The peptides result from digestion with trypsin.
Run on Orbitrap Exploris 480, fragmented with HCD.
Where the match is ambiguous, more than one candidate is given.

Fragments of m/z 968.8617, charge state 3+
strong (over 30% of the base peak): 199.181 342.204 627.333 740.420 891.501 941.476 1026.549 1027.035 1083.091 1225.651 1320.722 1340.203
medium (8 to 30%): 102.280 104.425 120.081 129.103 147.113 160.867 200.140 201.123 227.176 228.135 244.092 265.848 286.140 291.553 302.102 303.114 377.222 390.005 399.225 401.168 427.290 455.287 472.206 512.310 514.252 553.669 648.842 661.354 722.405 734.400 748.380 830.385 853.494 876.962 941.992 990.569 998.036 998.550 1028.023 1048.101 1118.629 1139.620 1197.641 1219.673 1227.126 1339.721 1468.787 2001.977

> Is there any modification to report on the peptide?
The answer is no.

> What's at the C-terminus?
K, that is, lysine.

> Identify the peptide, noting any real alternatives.
- LLDIGDIIGIEGDLFTTQVGEKTVMVK (firm, 99%)

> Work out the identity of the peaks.
147.113 is y1 +K, 377.222 is y3 +MV, 891.501 is y8, 990.569 is y9 +V, 1118.629 is y10 +Q, 1219.673 is y11 +T, 1320.722 is y12 +T, 734.400 is y13 2+ +F, 876.962 is y16 2+ +GDL, 941.476 is y17 2+ +E, 998.036 is y18 2+ +I, 1026.549 is y19 2+ +G, 1083.091 is y20 2+ +I, 1139.620 is y21 2+ +I, 1225.651 is y23 2+ +GD, 1339.721 is y25 2+ +DI, 227.176 is b2 +LL, 342.204 is b3 +D, 455.287 is b4 +I, 512.310 is b5 +G, 627.333 is b6 +D, 740.420 is b7 +I, 853.494 is b8 +I, 129.103 is y1-H2O, 722.405 is b7-H2O, 199.181 is a2, 427.290 is a4, 200.140 is int(QV-CO), 201.123 is int(TV), 228.135 is int(QV), 286.140 is int(DIG), 399.225 is int(LDIG), 401.168 is int(DIGD), 120.081 is imm F